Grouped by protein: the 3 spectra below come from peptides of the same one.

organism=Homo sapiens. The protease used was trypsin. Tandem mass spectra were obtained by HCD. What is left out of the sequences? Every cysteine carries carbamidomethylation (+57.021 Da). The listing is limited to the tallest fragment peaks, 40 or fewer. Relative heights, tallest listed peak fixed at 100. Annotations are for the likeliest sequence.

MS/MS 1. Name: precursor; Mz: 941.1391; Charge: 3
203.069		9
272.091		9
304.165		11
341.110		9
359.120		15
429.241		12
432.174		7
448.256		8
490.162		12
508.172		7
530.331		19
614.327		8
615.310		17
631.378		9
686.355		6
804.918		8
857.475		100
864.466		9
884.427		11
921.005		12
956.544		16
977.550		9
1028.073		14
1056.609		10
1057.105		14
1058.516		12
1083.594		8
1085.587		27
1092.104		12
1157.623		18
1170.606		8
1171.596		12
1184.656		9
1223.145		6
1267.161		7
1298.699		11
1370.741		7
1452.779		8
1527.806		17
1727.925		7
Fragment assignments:
- y(5), 530.331
- y(6), 631.378
- y(8), 857.475
- y(8)++, 429.241
- y(9), 956.544
- y(10), 1085.587
- y(11), 1184.656
- y(12), 1298.699
- y(14), 1527.806
- y(16), 1727.925
- y(16)++, 864.466
- y(17)++, 921.005
- y(18)++, 977.550
- y(19)++, 1028.073
- y(20)++, 1092.104
- y(21)++, 1157.623
- y(22)++, 1223.145
- b(2), 203.069
- b(5), 508.172
- y(20)-NH3++, 1083.594
- b(3)-H2O, 272.091
- b(4)-H2O, 359.120
- b(5)-H2O, 490.162
Putative peptide: DSSSMMQTLLTVTQNVEVPETPKASK
Est. probability: 99%
Other contenders: none

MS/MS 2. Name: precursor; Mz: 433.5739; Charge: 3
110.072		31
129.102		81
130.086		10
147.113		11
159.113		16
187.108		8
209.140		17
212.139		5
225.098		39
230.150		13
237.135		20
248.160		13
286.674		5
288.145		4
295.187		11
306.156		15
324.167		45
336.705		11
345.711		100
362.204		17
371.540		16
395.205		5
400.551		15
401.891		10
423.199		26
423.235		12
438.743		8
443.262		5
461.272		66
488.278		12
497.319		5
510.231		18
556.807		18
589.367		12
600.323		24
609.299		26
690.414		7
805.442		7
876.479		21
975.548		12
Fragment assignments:
- y(1), 147.113
- y(2), 248.160
- y(3), 362.204
- y(4), 461.272
- y(5), 589.367
- y(5)++, 295.187
- y(6), 690.414
- y(6)++, 345.711
- y(7), 805.442
- y(8), 876.479
- y(8)++, 438.743
- y(9), 975.548
- y(9)++, 488.278
- y(10)++, 556.807
- y(10)+++, 371.540
- y(11)++, 600.323
- y(11)+++, 400.551
- b(2), 187.108
- b(3), 324.167
- b(4), 423.235
- b(6), 609.299
- y(1)-H2O, 129.102
- y(1)-NH3, 130.086
- y(2)-H2O, 230.150
- y(4)-H2O, 443.262
- y(5)-NH3++, 286.674
- y(6)-H2O++, 336.705
- b(3)-H2O, 306.156
- a(2), 159.113
- HV-CO internal, 209.140
- SH internal, 225.098
- HV internal, 237.135
- SHVA internal, 395.205
- HVAD internal, 423.199
- imm H, 110.072
Putative peptide: VSHVADTKVNTK
Est. probability: 99%
Other contenders: none

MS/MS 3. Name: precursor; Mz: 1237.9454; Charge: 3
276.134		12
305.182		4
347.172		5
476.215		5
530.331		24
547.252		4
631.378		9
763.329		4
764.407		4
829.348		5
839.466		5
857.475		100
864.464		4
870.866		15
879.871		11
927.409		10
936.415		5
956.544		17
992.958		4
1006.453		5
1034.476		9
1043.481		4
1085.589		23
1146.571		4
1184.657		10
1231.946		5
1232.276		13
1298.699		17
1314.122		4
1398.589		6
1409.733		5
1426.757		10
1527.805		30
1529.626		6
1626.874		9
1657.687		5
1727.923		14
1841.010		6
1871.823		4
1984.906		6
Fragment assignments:
- y(3), 305.182
- y(5), 530.331
- y(6), 631.378
- y(8), 857.475
- y(9), 956.544
- y(10), 1085.589
- y(11), 1184.657
- y(12), 1298.699
- y(13), 1426.757
- y(14), 1527.805
- y(14)++, 764.407
- y(15), 1626.874
- y(16), 1727.923
- y(16)++, 864.464
- y(17), 1841.010
- b(2), 276.134
- b(3), 347.172
- b(4), 476.215
- b(5), 547.252
- b(7), 763.329
- b(9), 1006.453
- b(13), 1398.589
- b(14), 1529.626
- b(15), 1657.687
- b(15)++, 829.348
- b(16)++, 879.871
- b(17), 1871.823
- b(17)++, 936.415
- b(18), 1984.906
- b(18)++, 992.958
- b(19)++, 1043.481
- b(24)++, 1314.122
- y(8)-H2O, 839.466
- y(13)-NH3, 1409.733
- b(16)-H2O++, 870.866
- b(17)-H2O++, 927.409
- b(19)-H2O++, 1034.476
- prec-H2O+++, 1231.946
- prec-NH3+++, 1232.276
Putative peptide: FQAEASEKDSSSMMQTLLTVTQNVEVPETPKASK
Est. probability: 99%
Other contenders: none

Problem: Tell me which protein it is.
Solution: Melanoma-associated antigen D2 (MAGED2, Q9UNF1).

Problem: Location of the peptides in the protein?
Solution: FQAEASEKDSSSMMQTLLTVTQNVEVPETPKASK (14-47), DSSSMMQTLLTVTQNVEVPETPKASK (22-47), VSHVADTKVNTK (126-137).

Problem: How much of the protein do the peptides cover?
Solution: Coverage 8% (46/606 residues).